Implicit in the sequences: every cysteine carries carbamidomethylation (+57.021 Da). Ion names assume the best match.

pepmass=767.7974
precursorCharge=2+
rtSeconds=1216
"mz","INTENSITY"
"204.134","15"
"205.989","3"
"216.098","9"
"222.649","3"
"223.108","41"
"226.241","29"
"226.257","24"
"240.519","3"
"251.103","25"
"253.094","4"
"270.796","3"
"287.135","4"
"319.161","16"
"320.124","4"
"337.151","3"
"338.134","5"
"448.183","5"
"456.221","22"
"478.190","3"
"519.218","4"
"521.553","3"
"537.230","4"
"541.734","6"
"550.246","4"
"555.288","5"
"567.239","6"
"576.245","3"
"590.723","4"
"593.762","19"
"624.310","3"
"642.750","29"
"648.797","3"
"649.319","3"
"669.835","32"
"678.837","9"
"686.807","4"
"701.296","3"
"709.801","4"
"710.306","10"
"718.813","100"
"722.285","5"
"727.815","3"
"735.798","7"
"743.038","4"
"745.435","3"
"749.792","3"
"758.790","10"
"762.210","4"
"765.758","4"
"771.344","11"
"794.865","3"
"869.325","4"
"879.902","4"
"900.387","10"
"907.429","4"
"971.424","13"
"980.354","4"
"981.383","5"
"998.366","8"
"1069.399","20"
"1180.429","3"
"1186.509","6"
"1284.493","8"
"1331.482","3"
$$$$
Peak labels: 204.134 is y2, 216.098 is SQ internal, 223.108 is a2, 251.103 is b2, 253.094 is HD internal, 287.135 is SQA internal, 319.161 is y3, 320.124 is b3-H2O, 338.134 is b3, 448.183 is b4-H2O, 456.221 is y4, 519.218 is b5-H2O, 537.230 is b5, 550.246 is y10-H3PO4^2+, 555.288 is y5, 590.723 is y10-NH3^2+, 593.762 is y11-H3PO4^2+, 624.310 is y6-H3PO4, 642.750 is y11^2+, 718.813 is precursor-H3PO4^2+, 722.285 is y6, 735.798 is precursor-CH4SO^2+, 758.790 is precursor-H2O^2+, 771.344 is y7-H3PO4, 869.325 is y7, 900.387 is y8-H3PO4, 971.424 is y9-H3PO4, 980.354 is y8-H2O, 998.366 is y8, 1069.399 is y9, 1180.429 is y10-NH3, 1186.509 is y11-H3PO4, 1284.493 is y11
Ranking:
  SYSQAEM[+15.9949]S[+79.9663]VHDGK (prob. 99%)
Modifications: oxidation on M7 and phosphorylation on S8 | Molecular formula: C59H92N17O27PS | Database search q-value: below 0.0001 | Measured neutral mass: 1533.580 Da | Order taken from the database: S1-Y2, G12-K13

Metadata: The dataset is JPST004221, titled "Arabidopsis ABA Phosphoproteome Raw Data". The material is from Arabidopsis thaliana. Conditions of this sample: strain: Col-0; genotype: wild type; material: shoot; treatment: abscisic acid (ABA); dose: 50 µM; time: 90 min; extract: phosphopeptide enrichment (HAMMOC). Enzyme: trypsin. The peptide ions were fragmented by HCD; the mass spectrometer was Q Exactive.